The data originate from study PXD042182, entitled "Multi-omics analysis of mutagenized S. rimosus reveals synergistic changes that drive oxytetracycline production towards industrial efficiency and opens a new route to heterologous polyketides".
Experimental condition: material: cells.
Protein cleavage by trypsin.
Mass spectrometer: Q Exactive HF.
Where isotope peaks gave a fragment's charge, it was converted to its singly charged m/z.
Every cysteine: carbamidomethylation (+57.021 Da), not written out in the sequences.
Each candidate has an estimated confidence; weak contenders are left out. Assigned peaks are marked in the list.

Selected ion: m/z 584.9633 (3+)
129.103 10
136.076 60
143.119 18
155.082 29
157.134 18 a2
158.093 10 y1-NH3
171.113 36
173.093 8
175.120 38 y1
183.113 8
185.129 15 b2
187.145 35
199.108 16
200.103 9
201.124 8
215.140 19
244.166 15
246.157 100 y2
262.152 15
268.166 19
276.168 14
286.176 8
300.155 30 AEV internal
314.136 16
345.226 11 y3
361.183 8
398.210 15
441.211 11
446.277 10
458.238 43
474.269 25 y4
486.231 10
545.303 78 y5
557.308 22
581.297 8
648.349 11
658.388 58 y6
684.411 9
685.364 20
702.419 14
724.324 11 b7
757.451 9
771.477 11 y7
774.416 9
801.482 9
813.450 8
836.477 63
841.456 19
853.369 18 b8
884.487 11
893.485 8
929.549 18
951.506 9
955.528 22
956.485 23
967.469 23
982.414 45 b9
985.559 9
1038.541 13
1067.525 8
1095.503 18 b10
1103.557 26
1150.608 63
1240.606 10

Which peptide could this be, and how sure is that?
ALHEGTDEELLAEVAR - 99%

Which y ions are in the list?
y1, y2, y3, y4, y5, y6 and y7.